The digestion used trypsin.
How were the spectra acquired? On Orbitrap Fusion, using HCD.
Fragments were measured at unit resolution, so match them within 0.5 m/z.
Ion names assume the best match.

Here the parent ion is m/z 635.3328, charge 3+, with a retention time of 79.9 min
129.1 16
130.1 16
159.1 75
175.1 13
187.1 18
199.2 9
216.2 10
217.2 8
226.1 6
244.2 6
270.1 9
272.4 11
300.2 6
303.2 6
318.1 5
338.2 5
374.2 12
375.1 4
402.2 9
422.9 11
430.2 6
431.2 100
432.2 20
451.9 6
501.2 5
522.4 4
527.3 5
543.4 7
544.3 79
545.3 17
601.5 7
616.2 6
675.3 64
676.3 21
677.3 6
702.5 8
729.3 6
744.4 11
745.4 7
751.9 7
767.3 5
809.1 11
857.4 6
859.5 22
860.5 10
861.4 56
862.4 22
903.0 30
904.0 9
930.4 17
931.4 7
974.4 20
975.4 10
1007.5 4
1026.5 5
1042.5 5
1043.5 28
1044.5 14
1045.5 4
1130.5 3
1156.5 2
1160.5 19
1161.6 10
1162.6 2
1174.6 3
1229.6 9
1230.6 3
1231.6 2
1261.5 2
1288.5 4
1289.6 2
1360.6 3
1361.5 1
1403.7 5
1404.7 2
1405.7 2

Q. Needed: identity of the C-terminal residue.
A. Residue: arginine (R).

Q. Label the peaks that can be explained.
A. y1 175.1; y2 303.2; y3 374.2; y4 431.2; y4++ 216.2; y5 544.3; y6 675.3; y6++ 338.2; y7 861.4; y8 974.4; y9 1160.5; y10 1288.5; y11 1403.7; y11++ 702.5; y12++ 751.9; y13++ 809.1; y14++ 859.5; y15++ 903.0; b2 187.1; b4 402.2; b5 501.2; b6 616.2; b7 744.4; b8 930.4; b9 1043.5; b9++ 522.4; b10 1229.6; b11 1360.6; y5-NH3 527.3; b3-H2O 270.1; b9-NH3 1026.5; immonium W 159.1; y3 isotope 375.1; y4 isotope 432.2; y5 isotope 545.3; y6 isotope 676.3; b7 isotope 745.4; y7 isotope 862.4; b8 isotope 931.4; y8 isotope 975.4; b9 isotope 1044.5; y9 isotope 1161.6; b10 isotope 1230.6; y10 isotope 1289.6; b11 isotope 1361.5; y11 isotope 1404.7

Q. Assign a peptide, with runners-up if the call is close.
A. VSTNVDKWLWMLGAQR
Conf.: high, 99%
Lower-ranked matches: none

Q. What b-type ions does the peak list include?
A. b2, b4, b5, b6, b7, b8, b9, b10 and b11.

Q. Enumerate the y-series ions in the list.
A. y1, y2, y3, y4, y5, y6, y7, y8, y9, y10, y11, y12, y13, y14 and y15.